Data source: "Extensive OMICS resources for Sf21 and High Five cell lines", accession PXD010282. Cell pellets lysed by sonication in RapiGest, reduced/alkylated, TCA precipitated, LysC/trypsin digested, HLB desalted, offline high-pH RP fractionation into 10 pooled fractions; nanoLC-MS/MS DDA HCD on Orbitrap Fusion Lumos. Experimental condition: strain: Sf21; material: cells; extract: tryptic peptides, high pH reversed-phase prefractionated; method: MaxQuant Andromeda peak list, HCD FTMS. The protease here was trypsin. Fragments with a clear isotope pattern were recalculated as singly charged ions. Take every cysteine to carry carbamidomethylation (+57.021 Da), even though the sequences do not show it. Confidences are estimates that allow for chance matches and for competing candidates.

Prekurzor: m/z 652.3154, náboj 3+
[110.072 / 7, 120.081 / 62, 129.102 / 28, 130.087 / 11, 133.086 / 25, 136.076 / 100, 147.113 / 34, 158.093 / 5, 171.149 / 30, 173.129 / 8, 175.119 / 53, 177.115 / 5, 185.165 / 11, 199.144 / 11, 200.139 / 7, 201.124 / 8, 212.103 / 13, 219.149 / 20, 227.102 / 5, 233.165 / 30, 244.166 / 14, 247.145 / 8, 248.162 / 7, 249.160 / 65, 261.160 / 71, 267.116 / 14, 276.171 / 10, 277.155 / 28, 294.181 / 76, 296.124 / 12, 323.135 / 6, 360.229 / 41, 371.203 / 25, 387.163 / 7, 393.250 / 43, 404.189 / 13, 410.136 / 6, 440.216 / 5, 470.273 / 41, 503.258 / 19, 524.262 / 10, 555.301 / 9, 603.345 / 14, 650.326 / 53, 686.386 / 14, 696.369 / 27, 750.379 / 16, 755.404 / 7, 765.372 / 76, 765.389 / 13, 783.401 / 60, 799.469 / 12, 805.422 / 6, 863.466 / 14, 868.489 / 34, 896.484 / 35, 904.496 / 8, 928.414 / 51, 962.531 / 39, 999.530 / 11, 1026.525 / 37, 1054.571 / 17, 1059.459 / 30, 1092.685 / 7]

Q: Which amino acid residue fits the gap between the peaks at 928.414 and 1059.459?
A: A residue mass of 131.040, that of methionine (M), matches the observed gap of 131.045.

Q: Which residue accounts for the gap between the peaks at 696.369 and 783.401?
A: Subtraction gives 87.032, which matches the residue mass of serine (S) (87.032).

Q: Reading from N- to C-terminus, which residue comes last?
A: Arginine, R.

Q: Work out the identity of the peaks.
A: 175.119 y1 +R | 404.189 y3 +ND | 503.258 y4 +V | 650.326 y5 +F | 928.414 y7 +YD | 1059.459 y8 +M | 371.203 b3 +RVD | 470.273 b4 +V | 696.369 b6 +PE | 783.401 b7 +S | 896.484 b8 +I | 158.093 y1-NH3 | 387.163 y3-NH3 | 120.081 b2-NH3++ | 765.389 b7-H2O | 755.404 a7 | 868.489 a8 | 410.136 int(MYD) | 136.076 immonium Y

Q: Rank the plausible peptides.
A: RVDVPESIMYDFVNDR [firm, 99%]

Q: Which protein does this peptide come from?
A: SFRICE_030610 (SFRICE_030610, A0A2H1WX30, Spodoptera frugiperda), residues 100 to 115 (other genes whose proteins hold it: 1).

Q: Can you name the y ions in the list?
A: y1, y3, y4, y5, y7 and y8.

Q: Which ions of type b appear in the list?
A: b3, b4, b6, b7 and b8.

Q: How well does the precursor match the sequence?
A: Theory gives m/z 652.3158; the error is then -0.6 ppm.